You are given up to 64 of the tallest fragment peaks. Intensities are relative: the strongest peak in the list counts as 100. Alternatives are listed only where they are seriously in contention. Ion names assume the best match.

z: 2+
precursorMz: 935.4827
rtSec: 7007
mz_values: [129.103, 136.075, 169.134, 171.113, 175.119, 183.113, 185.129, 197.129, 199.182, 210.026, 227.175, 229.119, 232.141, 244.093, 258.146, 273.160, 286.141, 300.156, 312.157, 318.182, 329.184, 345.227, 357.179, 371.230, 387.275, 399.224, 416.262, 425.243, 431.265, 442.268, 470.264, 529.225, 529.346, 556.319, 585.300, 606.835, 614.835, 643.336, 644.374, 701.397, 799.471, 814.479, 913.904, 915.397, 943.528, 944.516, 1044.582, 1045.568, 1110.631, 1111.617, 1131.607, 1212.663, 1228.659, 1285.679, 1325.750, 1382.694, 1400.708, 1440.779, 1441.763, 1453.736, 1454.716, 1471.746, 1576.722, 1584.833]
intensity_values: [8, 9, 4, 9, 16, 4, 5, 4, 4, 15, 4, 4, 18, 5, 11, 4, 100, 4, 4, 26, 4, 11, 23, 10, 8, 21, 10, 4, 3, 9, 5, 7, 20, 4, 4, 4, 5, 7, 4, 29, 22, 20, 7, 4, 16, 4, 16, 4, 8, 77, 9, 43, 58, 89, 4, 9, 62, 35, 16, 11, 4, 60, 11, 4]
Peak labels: int LG 171.113 | y1 175.119 | int IA 185.129 | int II-CO 199.182 | int II 227.175 | int DI 229.119 | y2 232.141 | int ADG 244.093 | a3 258.146 | b3 286.141 | int IAD 300.156 | y3 345.227 | int IADG 357.179 | a4 371.230 | b4 399.224 | y4 416.262 | a5 442.268 | b5 470.264 | y5 529.346 | y12 2+ 614.835 | y13 2+ 643.336 | y6 644.374 | y7 701.397 | y8 814.479 | y9 943.528 | y10 1044.582 | y11 1131.607 | y12 1228.659 | y13 1285.679 | y14-H2O 1382.694 | y14 1400.708 | y15-H2O 1453.736 | b15 1454.716 | y15 1471.746 | y16 1584.833
Proposed peptide: GDIIADGPSTELGDLALGR - 0.99
Mods: none
Matched intensity: 67%
Cleavages seen: 16 of 18
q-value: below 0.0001
Neutral mass: 1868.951 Da

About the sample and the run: Proteins were proteolysed with trypsin. Data were collected on Q Exactive.